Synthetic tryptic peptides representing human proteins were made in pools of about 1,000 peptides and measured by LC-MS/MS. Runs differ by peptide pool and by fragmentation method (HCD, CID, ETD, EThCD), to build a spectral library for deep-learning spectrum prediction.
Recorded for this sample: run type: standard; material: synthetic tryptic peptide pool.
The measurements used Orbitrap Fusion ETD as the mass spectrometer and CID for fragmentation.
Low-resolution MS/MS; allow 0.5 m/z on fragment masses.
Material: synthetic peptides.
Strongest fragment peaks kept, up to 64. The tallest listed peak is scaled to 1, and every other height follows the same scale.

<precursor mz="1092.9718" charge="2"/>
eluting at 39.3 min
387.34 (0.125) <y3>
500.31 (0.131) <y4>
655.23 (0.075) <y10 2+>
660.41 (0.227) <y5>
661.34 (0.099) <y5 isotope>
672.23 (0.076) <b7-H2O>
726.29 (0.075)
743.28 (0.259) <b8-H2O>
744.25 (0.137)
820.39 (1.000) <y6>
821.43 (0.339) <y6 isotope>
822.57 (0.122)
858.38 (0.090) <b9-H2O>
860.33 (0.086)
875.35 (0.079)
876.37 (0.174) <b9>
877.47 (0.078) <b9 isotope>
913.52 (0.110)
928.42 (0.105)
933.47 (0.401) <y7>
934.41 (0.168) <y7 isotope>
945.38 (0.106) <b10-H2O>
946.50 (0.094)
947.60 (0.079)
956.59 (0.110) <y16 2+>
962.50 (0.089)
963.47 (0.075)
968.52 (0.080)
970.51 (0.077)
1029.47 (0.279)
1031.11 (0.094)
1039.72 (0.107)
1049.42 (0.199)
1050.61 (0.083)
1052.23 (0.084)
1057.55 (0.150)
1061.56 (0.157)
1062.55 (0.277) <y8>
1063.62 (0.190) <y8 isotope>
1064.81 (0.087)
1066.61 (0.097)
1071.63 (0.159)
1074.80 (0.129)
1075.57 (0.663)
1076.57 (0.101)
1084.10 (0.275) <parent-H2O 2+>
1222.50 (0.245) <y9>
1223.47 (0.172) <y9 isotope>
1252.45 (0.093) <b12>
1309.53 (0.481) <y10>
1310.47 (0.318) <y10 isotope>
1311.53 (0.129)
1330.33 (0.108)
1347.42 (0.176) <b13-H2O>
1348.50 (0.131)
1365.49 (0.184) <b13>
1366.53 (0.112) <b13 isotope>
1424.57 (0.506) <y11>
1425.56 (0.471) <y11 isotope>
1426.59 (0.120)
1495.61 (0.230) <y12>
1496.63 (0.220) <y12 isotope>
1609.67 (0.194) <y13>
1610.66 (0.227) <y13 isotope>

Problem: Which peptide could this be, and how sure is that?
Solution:
  EGSSSQNADSC[+57.0215]EIC[+57.0215]C[+57.0215]LVLR (0.99)